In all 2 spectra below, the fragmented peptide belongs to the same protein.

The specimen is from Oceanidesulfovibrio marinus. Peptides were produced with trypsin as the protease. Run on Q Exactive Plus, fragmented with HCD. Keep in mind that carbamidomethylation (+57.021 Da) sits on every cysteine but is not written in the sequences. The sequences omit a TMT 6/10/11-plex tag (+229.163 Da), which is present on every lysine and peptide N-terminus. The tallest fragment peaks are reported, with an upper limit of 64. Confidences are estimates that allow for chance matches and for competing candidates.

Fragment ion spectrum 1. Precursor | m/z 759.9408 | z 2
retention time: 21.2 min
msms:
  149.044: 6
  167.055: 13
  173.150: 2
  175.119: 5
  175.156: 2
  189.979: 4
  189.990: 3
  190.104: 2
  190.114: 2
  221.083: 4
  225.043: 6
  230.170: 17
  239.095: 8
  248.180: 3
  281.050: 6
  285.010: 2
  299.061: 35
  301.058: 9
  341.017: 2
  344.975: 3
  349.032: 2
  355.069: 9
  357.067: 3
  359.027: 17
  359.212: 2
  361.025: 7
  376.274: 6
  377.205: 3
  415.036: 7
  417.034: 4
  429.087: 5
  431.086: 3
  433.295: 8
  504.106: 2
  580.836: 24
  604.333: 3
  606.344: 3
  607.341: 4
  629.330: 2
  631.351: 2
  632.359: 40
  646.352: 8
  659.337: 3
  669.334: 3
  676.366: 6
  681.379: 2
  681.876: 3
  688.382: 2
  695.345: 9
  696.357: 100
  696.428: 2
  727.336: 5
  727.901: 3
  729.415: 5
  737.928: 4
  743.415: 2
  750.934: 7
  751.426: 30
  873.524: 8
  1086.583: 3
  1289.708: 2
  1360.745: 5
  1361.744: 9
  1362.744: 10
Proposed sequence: EMRPLTEGK (confident)
Fragment matches:
m/z 376.274: y1
m/z 433.295: y2
m/z 873.524: y6
m/z 580.836: y8 2+
m/z 359.212: b1
m/z 646.352: b3
m/z 1086.583: b7
m/z 629.330: b3-NH3
m/z 750.934: prec-H2O 2+
m/z 751.426: prec-NH3 2+
m/z 230.170: cleaved tag

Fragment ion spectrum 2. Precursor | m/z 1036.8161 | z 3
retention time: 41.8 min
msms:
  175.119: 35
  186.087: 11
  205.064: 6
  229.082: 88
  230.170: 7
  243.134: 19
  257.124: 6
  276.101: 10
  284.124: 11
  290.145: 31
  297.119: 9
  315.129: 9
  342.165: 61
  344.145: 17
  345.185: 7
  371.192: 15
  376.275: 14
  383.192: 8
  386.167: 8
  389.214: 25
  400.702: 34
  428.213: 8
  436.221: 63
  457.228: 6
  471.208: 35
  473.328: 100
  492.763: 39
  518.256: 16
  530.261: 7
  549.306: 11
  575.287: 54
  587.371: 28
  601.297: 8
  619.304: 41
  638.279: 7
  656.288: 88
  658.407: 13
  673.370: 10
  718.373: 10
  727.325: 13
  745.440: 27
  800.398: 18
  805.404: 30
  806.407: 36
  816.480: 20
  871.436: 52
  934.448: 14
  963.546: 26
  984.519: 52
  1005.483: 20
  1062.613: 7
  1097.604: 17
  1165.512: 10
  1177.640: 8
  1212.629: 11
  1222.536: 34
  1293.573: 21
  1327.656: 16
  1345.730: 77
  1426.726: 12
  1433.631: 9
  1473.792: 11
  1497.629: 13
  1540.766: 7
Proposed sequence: TEDPQAILDDVNAGM(ox)AGCAESVTEVDR (confident)
Fragment matches:
m/z 175.119: y1
m/z 290.145: y2
m/z 389.214: y3
m/z 518.256: y4
m/z 619.304: y5
m/z 718.373: y6
m/z 805.404: y7
m/z 934.448: y8
m/z 1005.483: y9
m/z 1165.512: y10
m/z 1222.536: y11
m/z 1293.573: y12
m/z 1497.629: y14
m/z 575.287: b3
m/z 800.398: b5
m/z 871.436: b6
m/z 984.519: b7
m/z 1097.604: b8
m/z 1212.629: b9
m/z 1327.656: b10
m/z 1426.726: b11
m/z 1540.766: b12
m/z 601.297: y5-H2O
m/z 638.279: y12-H2O 2+
m/z 1433.631: y14-CH4SO
m/z 276.101: internal AGM(ox)
m/z 344.145: internal LDD
m/z 457.228: internal ILDD
m/z 230.170: cleaved tag

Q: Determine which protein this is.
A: UDP-N-acetylmuramoyl-L-alanyl-D-glutamate--2,6-diaminopimelate ligase (murE, A0ABX6NE43).

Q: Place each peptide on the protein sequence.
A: EMRPLTEGK (372-380), TEDPQAILDDVNAGMAGCAESVTEVDR (419-445).

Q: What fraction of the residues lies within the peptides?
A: Coverage by residue: 36 of 497 (7%).